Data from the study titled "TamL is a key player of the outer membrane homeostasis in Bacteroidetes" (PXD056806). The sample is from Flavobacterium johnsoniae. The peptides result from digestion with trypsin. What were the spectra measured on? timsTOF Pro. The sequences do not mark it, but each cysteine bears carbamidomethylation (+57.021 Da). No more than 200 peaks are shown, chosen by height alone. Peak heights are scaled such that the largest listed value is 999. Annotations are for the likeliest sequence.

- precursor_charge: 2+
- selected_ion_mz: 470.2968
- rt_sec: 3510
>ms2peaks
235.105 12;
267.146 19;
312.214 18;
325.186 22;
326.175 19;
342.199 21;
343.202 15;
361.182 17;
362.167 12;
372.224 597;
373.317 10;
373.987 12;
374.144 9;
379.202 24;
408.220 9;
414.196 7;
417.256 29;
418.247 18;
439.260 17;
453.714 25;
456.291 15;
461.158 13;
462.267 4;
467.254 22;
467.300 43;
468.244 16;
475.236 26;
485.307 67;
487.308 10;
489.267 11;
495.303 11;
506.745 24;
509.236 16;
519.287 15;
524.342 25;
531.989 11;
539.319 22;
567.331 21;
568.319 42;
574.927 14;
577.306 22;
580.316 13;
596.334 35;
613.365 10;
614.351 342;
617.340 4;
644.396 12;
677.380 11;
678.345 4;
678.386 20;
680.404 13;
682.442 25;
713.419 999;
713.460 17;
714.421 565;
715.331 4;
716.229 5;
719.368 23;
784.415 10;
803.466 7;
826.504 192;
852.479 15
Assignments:
342.199  int LVE
372.224  y4
485.307  y5
596.334  y6-H2O
614.351  y6
713.419  y7
714.421  y7 13C
826.504  y8
Leading candidate: ILVELPGAK - 99%
Elemental formula: C44H78N10O12
Cleavages seen: 5 of 8
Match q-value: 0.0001